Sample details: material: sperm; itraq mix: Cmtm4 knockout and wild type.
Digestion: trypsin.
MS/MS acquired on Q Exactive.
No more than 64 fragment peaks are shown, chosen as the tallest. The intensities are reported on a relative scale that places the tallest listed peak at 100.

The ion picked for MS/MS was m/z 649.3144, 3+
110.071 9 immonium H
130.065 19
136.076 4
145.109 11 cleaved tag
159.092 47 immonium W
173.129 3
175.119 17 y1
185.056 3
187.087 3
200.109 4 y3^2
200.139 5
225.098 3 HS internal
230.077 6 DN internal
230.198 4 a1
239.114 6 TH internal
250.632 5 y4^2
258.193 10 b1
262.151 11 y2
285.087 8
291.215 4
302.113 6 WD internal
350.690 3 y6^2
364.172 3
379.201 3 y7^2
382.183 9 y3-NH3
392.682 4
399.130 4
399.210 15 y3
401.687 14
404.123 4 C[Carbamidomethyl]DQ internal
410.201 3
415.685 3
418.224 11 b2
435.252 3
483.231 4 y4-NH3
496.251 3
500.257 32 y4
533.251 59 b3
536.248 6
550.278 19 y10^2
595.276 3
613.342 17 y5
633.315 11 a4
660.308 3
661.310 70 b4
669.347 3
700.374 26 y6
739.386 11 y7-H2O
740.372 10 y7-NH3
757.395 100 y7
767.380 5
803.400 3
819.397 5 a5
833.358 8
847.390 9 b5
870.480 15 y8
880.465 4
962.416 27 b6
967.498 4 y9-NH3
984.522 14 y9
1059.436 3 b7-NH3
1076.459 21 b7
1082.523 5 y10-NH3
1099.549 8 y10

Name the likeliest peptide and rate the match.
[iTRAQ4plex]-IC[Carbamidomethyl]DQWDNLGSLTHSR
Chance of being right: 99%

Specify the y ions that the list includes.
y1, y2, y3, y4, y5, y6, y7, y8, y9 and y10.

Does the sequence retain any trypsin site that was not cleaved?
Missed sites: 0.

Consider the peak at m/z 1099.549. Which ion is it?
Ion: y10. m/z: 1099.549. Corresponds to the last 10 residues (DNLGSLTHSR), charge 1+.

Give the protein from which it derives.
Alpha-actinin-4 (Actn4, P57780), residues 499 to 513.